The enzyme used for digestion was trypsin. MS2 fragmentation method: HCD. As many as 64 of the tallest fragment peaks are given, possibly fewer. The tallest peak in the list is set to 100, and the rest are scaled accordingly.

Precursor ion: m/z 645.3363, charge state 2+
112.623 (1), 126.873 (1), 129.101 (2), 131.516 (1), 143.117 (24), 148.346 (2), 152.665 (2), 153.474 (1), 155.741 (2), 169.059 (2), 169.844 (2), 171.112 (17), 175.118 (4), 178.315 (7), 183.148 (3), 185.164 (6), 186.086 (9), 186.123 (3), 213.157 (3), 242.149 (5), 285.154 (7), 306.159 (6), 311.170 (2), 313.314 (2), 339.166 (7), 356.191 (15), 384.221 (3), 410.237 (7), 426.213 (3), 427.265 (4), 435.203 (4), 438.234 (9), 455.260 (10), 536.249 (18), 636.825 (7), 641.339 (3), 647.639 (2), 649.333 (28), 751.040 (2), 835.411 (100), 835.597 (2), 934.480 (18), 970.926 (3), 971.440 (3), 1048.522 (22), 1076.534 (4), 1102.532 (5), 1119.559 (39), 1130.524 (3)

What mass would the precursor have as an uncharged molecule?
By the relation M = (m/z − 1.00728) × 2, M is 1288.658 Da.

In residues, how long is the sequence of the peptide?
11 residues.

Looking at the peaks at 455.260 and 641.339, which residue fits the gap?
A residue mass of 186.079, that of tryptophan (W), matches the observed gap of 186.079.

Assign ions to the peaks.
175.118 (y(1) +R) | 306.159 (y(2) +M) | 435.203 (y(3) +E) | 536.249 (y(4) +T) | 649.333 (y(5) +I) | 835.411 (y(6) +W) | 934.480 (y(7) +V) | 1048.522 (y(8) +N) | 1119.559 (y(9) +A) | 171.112 (b(2) +AV) | 242.149 (b(3) +A) | 356.191 (b(4) +N) | 455.260 (b(5) +V) | 641.339 (b(6) +W) | 1102.532 (y(9)-17) | 339.166 (b(4)-17) | 438.234 (b(5)-17) | 143.117 (a(2)) | 427.265 (a(5)) | 636.825 (prec-17(2+)) | 186.086 (internal-AN) | 285.154 (internal-VAN) | 384.221 (internal-VANV)

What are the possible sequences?
AVANVWITEMR
Certainty: 99%
Other possibilities: none found

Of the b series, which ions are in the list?
b2, b3, b4, b5 and b6.

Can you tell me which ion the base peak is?
The m/z 835.411 peak is y(6), meaning the last 6 residues (WITEMR), charge 1+.